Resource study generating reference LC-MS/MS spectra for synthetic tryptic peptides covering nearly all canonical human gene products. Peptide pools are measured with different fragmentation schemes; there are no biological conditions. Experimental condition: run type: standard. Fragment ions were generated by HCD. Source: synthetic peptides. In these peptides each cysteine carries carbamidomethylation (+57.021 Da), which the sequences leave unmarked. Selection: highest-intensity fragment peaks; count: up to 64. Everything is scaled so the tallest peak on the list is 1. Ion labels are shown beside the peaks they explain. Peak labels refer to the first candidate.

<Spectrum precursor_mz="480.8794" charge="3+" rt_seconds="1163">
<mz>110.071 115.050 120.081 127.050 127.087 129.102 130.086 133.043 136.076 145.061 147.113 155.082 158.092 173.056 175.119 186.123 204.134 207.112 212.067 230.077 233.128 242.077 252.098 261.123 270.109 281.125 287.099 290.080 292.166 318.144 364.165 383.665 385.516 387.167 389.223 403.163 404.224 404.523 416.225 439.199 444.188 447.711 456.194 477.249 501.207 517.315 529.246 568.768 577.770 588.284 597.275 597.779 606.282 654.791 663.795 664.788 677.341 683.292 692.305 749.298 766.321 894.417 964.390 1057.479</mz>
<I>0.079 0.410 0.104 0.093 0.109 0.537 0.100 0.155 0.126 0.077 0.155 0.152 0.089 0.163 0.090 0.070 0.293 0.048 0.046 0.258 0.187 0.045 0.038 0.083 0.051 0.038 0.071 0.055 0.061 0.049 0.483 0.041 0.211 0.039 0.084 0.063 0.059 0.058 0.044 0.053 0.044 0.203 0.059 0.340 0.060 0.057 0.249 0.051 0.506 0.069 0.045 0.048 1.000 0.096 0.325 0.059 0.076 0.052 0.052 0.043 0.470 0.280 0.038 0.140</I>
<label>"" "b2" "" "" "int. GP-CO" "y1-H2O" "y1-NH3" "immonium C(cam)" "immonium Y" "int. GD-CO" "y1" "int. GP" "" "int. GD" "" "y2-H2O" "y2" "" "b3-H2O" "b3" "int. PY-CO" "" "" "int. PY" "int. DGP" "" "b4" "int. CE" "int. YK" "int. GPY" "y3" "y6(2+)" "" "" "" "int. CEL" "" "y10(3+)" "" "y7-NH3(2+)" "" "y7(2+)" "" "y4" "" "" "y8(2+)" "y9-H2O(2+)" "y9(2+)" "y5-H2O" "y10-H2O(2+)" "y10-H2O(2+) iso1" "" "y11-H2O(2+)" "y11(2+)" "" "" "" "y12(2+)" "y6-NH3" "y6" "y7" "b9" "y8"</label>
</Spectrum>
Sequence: GGDGPYKCELCGK
Assignment confidence: 99%
Alternatives: none
Modifications: only the fixed ones
Calculated monoisotopic mass: 1439.6173 Da
Error: -0.7 ppm
Cleavages seen: 11 of 12
Neutral mass: 1439.616 Da
Order not fixed by the main ion series: C8-E9